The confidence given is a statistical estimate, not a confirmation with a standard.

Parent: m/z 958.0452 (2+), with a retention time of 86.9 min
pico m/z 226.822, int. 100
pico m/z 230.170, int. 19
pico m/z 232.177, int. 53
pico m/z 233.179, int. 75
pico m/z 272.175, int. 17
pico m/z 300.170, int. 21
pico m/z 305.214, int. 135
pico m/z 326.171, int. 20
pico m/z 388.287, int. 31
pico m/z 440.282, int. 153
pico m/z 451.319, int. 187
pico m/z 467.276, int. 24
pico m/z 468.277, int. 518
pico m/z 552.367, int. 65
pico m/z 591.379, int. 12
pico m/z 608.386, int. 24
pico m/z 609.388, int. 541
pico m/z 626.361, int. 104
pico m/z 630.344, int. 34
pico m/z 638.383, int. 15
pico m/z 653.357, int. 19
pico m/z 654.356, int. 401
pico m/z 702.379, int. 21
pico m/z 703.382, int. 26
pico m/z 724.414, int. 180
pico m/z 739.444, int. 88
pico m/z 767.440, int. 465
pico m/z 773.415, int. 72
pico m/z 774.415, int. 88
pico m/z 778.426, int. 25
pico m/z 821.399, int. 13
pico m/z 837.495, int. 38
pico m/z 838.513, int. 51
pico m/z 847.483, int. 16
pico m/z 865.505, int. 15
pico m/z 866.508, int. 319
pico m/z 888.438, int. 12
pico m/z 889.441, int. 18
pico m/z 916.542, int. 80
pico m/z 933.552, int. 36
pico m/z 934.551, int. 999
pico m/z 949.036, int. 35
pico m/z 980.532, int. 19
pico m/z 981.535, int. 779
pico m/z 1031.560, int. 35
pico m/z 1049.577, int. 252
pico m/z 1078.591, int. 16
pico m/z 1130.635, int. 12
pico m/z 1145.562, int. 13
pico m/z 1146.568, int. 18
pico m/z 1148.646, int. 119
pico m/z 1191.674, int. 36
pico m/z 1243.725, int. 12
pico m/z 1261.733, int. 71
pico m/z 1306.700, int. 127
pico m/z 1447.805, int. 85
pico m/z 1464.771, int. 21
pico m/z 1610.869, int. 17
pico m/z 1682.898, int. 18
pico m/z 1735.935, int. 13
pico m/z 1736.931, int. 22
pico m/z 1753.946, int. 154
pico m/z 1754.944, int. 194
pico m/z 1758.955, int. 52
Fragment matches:
internal-WL-28	272.18
internal-WL	300.17
cleaved tag	305.21
internal-DPL	326.17
a1	440.28
y1	451.32
b1	468.28
y2	552.37
y3-18	591.38
y3	609.39
a2	626.36
b2	654.36
y4	724.41
a3	739.44
b3	767.44
y5	837.50
a4	838.51
b4	866.51
y6-18	916.54
y6	934.55
precursor-18^2+	949.04
b5	981.54
y7-18	1031.56
y7	1049.58
b6	1078.59
y8-18	1130.64
y8	1148.65
b7	1191.67
y9-18	1243.73
y9	1261.73
b8	1306.70
y10	1447.81
b10	1464.77
Likeliest peptide: [+304.2071]-YWLVDPLDGTK[+304.2071] (99%)
Calculated monoisotopic mass: 1914.0748 Da
Error: +0.5 ppm
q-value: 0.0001
Stretches of unproven order: none

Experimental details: The peptides result from digestion with trypsin. Spectra from Orbitrap Fusion Lumos.